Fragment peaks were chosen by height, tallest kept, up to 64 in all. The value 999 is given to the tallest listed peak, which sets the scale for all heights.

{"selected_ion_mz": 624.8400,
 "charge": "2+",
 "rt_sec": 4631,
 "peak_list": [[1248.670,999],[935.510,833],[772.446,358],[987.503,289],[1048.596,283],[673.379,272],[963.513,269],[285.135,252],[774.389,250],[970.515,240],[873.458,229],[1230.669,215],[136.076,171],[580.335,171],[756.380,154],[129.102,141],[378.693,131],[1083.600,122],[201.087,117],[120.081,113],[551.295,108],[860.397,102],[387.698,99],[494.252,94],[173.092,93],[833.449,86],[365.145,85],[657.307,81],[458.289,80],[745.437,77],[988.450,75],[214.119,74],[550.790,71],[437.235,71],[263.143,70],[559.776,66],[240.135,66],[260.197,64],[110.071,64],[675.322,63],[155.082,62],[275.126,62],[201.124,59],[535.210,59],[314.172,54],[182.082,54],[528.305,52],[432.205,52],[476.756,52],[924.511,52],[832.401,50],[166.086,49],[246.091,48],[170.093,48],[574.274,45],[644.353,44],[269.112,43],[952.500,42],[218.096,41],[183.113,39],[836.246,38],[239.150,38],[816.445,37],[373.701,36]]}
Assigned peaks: immonium H = 110.071 | immonium F = 120.081 | immonium Y = 136.076 | y1 = 166.086 | a2 = 173.092 | b2 = 201.087 | b3 = 314.172 | b8-H2O^2 = 476.756 | y5 = 673.379 | y6 = 772.446 | b7 = 833.449 | y7 = 935.510 | b8-H2O = 952.500 | b8 = 970.515 | y8 = 1048.596 | b9 = 1083.600 | precursor = 1248.670
Likeliest peptide: EAIYVTRHLF
Match probability: 0.99
Backbone bonds with an ion: 7 of 9
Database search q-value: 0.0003
Source protein: Nucleoporin Nup43 (NUP43, Q8NFH3)
Species: Homo sapiens
Observed mass: 1247.665 Da
Apparently also in the isolation window: FHFEEGIQKL, 2+, precursor 624.32. Ions: y2 = 260.197 | b2 = 285.135 | b3 = 432.205 | y7 = 816.445 | b7 = 860.397 | y8 = 963.513 | b8 = 988.450

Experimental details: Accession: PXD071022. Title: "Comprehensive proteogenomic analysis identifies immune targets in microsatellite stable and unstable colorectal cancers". The biological source of the sample is Homo sapiens. Sample conditions: material: primary tumor tissue (colon); clinical group: colorectal adenocarcinoma; extract: HLA class I peptides (W6/32 immunoprecipitation). Measurement was carried out with no protease digestion. MS used: Orbitrap Ascend.